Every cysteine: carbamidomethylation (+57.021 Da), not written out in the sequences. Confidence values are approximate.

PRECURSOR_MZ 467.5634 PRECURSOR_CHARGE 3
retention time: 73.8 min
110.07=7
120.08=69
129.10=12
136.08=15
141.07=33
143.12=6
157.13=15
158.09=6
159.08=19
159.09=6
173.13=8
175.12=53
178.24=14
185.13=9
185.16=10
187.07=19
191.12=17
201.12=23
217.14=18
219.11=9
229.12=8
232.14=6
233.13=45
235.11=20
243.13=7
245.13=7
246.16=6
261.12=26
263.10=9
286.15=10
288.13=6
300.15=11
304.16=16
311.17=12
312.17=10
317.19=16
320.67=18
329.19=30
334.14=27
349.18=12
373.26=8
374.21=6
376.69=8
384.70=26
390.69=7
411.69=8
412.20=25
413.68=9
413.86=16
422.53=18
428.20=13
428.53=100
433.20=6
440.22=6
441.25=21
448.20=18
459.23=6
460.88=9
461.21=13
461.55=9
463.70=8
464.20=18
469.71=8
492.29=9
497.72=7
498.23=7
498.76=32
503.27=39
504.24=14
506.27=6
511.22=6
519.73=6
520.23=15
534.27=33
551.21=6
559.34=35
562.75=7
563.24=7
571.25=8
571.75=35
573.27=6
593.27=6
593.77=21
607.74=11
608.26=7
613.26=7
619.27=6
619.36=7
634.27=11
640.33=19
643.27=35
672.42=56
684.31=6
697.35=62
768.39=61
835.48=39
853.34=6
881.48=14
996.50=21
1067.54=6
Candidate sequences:
1) ADFADLAGHWAAR [0.99]
Modified residues: none; Elemental formula: C63H89N19O18; Calculated mass: 1399.6633 Da; Error: +3.6 ppm; Intensity explained: 35%; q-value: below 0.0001; Neutral mass: 1399.668 Da; Order not shown by the fragments: A1-D2
Identified fragments: 175.12 y1 | 246.16 y2 | 317.19 y3 | 503.27 y4 | 640.33 y5 | 320.67 y5(2+) | 697.35 y6 | 349.18 y6(2+) | 768.39 y7 | 384.70 y7(2+) | 881.48 y8 | 441.25 y8(2+) | 996.50 y9 | 498.76 y9(2+) | 1067.54 y10 | 534.27 y10(2+) | 187.07 b2 | 334.14 b3 | 158.09 y1-NH3 | 159.08 a2 | 300.15 int. ADL | 110.07 imm H | 120.08 imm F | 159.09 imm W

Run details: Sample origin: Moorella thermoacetica ATCC 39073. Conditions of this sample: strain: ATCC 39073. The peptides come from proteins digested with trypsin. Instrument: Orbitrap Fusion Lumos (fragmentation by HCD).